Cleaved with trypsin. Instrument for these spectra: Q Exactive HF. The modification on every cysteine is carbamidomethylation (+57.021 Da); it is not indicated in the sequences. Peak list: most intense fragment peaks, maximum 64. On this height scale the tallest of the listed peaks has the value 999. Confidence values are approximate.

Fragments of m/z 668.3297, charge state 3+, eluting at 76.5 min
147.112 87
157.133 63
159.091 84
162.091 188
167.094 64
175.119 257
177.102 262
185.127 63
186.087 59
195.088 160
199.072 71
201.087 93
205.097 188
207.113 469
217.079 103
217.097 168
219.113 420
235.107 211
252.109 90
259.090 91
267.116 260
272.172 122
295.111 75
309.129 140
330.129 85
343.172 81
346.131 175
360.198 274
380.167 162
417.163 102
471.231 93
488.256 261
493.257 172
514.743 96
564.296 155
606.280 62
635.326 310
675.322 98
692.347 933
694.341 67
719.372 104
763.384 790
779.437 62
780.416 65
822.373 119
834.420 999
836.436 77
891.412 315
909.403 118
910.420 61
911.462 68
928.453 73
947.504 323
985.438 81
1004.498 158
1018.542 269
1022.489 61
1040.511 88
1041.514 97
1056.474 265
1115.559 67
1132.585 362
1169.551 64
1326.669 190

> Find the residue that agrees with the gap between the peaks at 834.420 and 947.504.
The gap comes to 113.084. The residue that fits is leucine or isoleucine (L/I), residue mass 113.084.

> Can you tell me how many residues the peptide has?
Length: 19 residues.

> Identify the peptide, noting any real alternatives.
FSEEAIGHNALAAGFQGQR
Match confidence: confident

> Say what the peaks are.
834.420 y8
692.347 y6
763.384 y7
207.113 a2
1132.585 y11
947.504 y9
635.326 y5
360.198 y3
1018.542 y10
1056.474 b10
177.102 int GF-28
488.256 y4
175.119 y1
235.107 b2
1326.669 y13
205.097 int GF
217.097 b2-18
380.167 int GHNA
195.088 int GH
309.129 int GHN
217.079 int SE
417.163 int SEEA
675.322 y6-17
201.087 int EA
471.231 y4-17
259.090 int EE
252.109 int HN
330.129 int EEA
343.172 y3-17
985.438 b9
928.453 y18(2+)
199.072 int SE-18
1115.559 y11-17
167.094 int GH-28
1169.551 b11
185.127 int AI
157.133 int AI-28
186.087 int NA

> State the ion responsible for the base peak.
The peak at m/z 834.420 is assigned to y8, which represents the last 8 residues (AAGFQGQR), charge 1+.